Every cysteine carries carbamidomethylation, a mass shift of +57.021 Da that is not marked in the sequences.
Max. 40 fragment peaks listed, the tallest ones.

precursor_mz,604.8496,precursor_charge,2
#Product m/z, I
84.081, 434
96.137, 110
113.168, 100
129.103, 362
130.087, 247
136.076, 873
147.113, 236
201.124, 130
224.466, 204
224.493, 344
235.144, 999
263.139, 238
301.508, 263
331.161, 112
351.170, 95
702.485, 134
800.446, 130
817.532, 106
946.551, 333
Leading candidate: YVEDKKTVVK
Estimated confidence: 90%
Modified residues: none
Molecular formula: C55H93N13O17
Error: +2.8 ppm
Share of listed intensity explained: 73%
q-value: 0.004
Neutral mass: 1207.685 Da
Stretches of unproven order: Y1-V2, E3-D4, K5-V9
Peak identities: 235.144 -> a2+, 136.076 -> Imm-Y, 84.081 -> Imm-K-NH3, 129.103 -> y1-H2O+, 946.551 -> y8+, 130.087 -> y1-NH3+, 263.139 -> b2+, 147.113 -> y1+, 702.485 -> y6+, 201.124 -> internal-TV

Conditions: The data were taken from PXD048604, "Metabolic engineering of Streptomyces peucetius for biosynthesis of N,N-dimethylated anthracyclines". Source organism: Streptomyces peucetius subsp. caesius. Digested with trypsin. Mass spectrometer Q Exactive HF, fragmentation HCD.